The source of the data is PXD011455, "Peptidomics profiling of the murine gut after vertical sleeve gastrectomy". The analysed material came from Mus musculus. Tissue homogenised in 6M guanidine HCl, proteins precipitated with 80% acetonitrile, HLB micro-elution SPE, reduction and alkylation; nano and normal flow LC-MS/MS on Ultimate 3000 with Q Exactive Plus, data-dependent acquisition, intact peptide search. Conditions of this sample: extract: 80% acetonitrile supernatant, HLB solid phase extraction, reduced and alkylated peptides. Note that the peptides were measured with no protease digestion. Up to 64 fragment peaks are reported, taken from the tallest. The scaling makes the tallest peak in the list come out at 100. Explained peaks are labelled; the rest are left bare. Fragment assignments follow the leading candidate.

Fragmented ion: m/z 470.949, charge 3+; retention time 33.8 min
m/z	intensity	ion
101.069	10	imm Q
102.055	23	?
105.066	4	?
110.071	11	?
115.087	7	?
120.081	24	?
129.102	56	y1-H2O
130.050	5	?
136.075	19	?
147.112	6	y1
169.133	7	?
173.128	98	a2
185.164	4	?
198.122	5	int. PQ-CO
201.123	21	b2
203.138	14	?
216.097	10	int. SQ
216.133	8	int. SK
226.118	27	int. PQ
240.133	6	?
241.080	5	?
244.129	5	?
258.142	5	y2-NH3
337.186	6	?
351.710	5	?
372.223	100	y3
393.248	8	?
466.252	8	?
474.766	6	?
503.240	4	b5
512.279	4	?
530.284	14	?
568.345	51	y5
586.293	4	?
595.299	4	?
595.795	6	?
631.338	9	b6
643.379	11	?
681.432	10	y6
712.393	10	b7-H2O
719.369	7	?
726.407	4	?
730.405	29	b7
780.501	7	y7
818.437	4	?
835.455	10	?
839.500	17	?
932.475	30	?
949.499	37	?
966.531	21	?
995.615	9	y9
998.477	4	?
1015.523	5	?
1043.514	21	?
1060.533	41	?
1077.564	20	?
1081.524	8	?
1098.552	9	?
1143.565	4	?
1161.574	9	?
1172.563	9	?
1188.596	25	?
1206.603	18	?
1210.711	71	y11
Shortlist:
1. SLSQSKVLPVPQK (almost certain)
Mods: none
Elemental formula: C63H111N17O19
Theoretical neutral mass: 1409.8242 Da
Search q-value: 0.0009
Protein: Beta-casein (CSN2, P02666)